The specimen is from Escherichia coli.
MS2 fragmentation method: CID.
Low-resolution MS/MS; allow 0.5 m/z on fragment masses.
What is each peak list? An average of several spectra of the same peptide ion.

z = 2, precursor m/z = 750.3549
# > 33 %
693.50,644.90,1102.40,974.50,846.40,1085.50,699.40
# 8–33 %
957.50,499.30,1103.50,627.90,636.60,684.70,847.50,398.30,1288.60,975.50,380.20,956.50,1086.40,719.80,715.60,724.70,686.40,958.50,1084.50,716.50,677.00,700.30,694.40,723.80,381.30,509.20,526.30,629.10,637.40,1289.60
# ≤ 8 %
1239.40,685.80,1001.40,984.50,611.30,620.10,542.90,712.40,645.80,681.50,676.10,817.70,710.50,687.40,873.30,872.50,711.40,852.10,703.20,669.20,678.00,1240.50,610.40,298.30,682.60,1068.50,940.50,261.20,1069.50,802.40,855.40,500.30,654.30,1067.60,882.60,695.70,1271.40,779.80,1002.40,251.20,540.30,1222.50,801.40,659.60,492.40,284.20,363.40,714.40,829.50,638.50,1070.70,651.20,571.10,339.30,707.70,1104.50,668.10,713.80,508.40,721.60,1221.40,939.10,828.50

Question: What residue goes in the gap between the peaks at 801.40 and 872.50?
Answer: They sit 71.10 apart, and that matches alanine (A) (residue mass 71.04).

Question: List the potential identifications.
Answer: NPWQQFAETHNK
Assignment confidence: 0.99

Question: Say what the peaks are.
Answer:
* 261.20 = y(2)
* 380.20 = b(3)-H2O or y(3)-H2O
* 398.30 = y(3) or b(3)
* 499.30 = y(4)
* 500.30 = y(4) iso1
* 509.20 = b(4)-NH3
* 526.30 = b(4)
* 610.40 = y(5)-H2O
* 644.90 = y(10)^2
* 654.30 = b(5)
* 693.50 = y(11)^2
* 699.40 = y(6)
* 700.30 = y(6) iso1
* 801.40 = b(6)
* 828.50 = y(7)-H2O
* 846.40 = y(7)
* 847.50 = y(7) iso1
* 855.40 = b(7)-NH3
* 872.50 = b(7)
* 956.50 = y(8)-H2O
* 957.50 = y(8)-NH3
* 958.50 = y(8)-NH3 iso1
* 974.50 = y(8)
* 975.50 = y(8) iso1
* 984.50 = b(8)-NH3
* 1001.40 = b(8)
* 1002.40 = b(8) iso1
* 1084.50 = b(9)-H2O or y(9)-H2O
* 1085.50 = b(9)-NH3 or y(9)-NH3
* 1102.40 = y(9)
* 1103.50 = y(9) iso1
* 1222.50 = b(10)-NH3
* 1288.60 = y(10)
* 1289.60 = y(10) iso1

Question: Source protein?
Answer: Small ribosomal subunit protein bS1 (rpsA, P0AG67), residues 352 to 363.

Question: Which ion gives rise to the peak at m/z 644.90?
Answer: The annotation at m/z 644.90 is y(10)^2, which stands for the last 10 residues (WQQFAETHNK), charge 2+.

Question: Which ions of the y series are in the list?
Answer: y2, y4, y6, y7, y8, y9, y10 and y11.